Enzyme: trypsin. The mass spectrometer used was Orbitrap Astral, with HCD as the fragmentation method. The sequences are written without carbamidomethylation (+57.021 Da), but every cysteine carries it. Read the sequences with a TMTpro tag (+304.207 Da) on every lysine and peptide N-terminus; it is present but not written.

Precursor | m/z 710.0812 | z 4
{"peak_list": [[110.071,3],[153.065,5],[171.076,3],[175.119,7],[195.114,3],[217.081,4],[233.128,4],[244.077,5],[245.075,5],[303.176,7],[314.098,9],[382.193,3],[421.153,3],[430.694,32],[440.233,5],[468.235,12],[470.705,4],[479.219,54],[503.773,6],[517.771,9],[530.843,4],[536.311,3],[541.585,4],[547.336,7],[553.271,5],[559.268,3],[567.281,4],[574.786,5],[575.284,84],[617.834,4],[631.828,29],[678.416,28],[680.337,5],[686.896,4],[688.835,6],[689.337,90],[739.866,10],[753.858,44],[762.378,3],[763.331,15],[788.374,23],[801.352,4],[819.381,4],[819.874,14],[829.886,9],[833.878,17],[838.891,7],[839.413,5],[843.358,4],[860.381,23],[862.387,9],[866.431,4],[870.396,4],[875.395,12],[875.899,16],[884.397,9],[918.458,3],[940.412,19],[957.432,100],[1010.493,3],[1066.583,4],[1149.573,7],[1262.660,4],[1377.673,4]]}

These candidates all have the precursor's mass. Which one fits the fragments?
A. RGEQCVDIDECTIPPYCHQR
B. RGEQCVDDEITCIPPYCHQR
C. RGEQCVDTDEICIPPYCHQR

A, RGEQCVDIDECTIPPYCHQR. The matched b and y ions number 19 for A, 14 for B and 13 for C.

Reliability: 99%
Matched peaks: 110.071 -> immonium H; 175.119 -> y1; 195.114 -> int PP; 217.081 -> int DE-CO; 245.075 -> int DE; 303.176 -> y2; 421.153 -> int PYC; 430.694 -> y6++; 440.233 -> y3; 468.235 -> b5++; 470.705 -> y7-NH3++; 479.219 -> y7++; 517.771 -> b6++; 575.284 -> b7++; 631.828 -> b8++; 680.337 -> b9-H2O++; 689.337 -> b9++; 753.858 -> b10++; 763.331 -> y5; 833.878 -> b11++; 843.358 -> y6-NH3; 860.381 -> y6; 875.395 -> b12-H2O++; 875.899 -> b12-NH3++; 884.397 -> b12++; 940.412 -> y7-NH3; 957.432 -> y7; 1149.573 -> b7; 1262.660 -> b8; 1377.673 -> b9